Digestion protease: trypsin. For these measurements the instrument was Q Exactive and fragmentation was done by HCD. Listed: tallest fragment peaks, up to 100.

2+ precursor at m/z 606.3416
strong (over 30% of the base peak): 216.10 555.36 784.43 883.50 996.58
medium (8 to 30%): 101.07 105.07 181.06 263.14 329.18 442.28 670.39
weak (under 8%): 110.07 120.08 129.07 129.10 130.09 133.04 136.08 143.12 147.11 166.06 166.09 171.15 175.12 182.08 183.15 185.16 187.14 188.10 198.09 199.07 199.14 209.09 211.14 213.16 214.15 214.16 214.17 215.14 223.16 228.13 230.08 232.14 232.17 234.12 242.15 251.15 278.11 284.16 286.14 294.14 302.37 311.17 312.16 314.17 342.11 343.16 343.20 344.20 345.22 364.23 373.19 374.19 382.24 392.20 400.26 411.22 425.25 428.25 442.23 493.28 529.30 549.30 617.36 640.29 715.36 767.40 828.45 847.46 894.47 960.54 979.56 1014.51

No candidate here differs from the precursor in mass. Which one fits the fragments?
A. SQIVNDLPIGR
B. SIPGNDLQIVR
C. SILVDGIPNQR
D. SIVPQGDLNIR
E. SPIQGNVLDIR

Select A (SQIVNDLPIGR).

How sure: 99%
Marked peaks: 175.12 (y1), 232.14 (y2), 345.22 (y3), 442.28 (y4), 555.36 (y5), 670.39 (y6), 784.43 (y7), 883.50 (y8), 996.58 (y9), 216.10 (b2), 329.18 (b3), 428.25 (b4), 425.25 (y4-NH3), 767.40 (y7-NH3), 979.56 (y9-NH3), 198.09 (b2-H2O), 199.07 (b2-NH3), 311.17 (b3-H2O), 312.16 (b3-NH3), 411.22 (b4-NH3), 640.29 (b6-NH3), 188.10 (a2), 400.26 (a4), 183.15 (int LP-CO), 185.16 (int IV-CO), 211.14 (int LP), 213.16 (int IV), 230.08 (int ND), 242.15 (int QI), 343.16 (int NDL), 442.23 (int IVND), 101.07 (imm. Q)